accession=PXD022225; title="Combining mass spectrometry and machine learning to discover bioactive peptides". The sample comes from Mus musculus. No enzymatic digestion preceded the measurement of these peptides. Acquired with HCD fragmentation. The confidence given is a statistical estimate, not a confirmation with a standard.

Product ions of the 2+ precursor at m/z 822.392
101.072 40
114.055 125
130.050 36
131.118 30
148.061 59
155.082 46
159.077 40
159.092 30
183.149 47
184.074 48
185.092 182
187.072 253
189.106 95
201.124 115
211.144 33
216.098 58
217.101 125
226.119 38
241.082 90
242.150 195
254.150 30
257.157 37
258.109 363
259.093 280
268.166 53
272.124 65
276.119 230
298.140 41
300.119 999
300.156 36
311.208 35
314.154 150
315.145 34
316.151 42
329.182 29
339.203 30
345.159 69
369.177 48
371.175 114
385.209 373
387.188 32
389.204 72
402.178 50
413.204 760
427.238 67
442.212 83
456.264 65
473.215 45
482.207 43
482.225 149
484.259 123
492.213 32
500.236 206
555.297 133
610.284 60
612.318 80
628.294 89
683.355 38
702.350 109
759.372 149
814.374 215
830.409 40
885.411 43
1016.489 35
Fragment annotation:
101.072: imm. Q
114.055: b1
130.050: y1-18
148.061: y1
155.082: internal GP
159.077: internal AD-28
159.092: imm. W
183.149: internal PL-28
185.092: b2
187.072: internal AD
189.106: internal LC-28
201.124: internal IS
211.144: internal PL
216.098: internal SQ
217.101: internal LC
226.119: internal AGP
242.150: internal LQ
258.109: y2-18
259.093: y2-17
268.166: internal GPL
272.124: a3
276.119: y2
298.140: internal DIS-18
300.119: b3
300.156: internal ADI
314.154: internal PLC
315.145: internal QW
316.151: internal DIS
329.182: internal ISQ
339.203: internal AGPL
345.159: internal CLQ
371.175: internal GPLC
385.209: a4
387.188: internal ADIS
389.204: y3
402.178: internal SQW
413.204: b4
427.238: internal PLCL
473.215: internal SQWA
482.225: b5-18
492.213: y4
500.236: b5
555.297: internal PLCLQ
610.284: b6-18
628.294: b6
702.350: y6
759.372: y7
814.374: b7
830.409: y8
885.411: b8
1016.489: y9
Candidates:
#1 (ac)-AADISQWAGPLCLQE (0.99)
Modified residues: acetylation on the N-terminus | Calculated mass: 1642.7661 Da | Matched intensity: 90% | Cleavages seen: 13 of 14 | Protein: Phosphatidylethanolamine-binding protein 1 (Pebp1, P70296) | Organism: Mus musculus | Measured neutral mass: 1642.769 Da